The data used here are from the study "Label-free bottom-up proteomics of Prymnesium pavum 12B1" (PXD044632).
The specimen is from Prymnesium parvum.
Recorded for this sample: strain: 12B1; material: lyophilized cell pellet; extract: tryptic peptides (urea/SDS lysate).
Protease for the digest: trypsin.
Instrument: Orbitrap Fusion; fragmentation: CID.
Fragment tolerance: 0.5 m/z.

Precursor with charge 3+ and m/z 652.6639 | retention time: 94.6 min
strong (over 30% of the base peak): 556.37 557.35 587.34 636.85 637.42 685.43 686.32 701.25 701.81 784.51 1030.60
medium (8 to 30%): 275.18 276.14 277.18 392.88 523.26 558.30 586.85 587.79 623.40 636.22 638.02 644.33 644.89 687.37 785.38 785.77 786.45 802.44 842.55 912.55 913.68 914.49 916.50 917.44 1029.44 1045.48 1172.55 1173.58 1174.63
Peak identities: 275.18: y3, 392.88: y8++ or b6-H2O++, 556.37: y6, 586.85: b10++, 636.22: b11++, 685.43: y7, 701.25: b12++, 784.51: y8, 785.38: y8 iso1, 802.44: b6, 912.55: y10, 1172.55: b10
First choice: YSHIWDIEGAVEPAIGAK - 0.90
Theoretical neutral mass: 1954.9789 Da
Precursor mass error: -4.6 ppm
Bond coverage: 6 of 17
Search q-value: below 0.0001
Protein match: Protochlorophyllide reductase (AB1Y20_011385, A0AB34IQG2)
Protein positions: 256-273
Taxon: Prymnesium parvum
Neutral mass: 1954.970 Da
Order not shown by the fragments: Y1-D6, I7-E8, G9-A10, P13-I15, G16-K18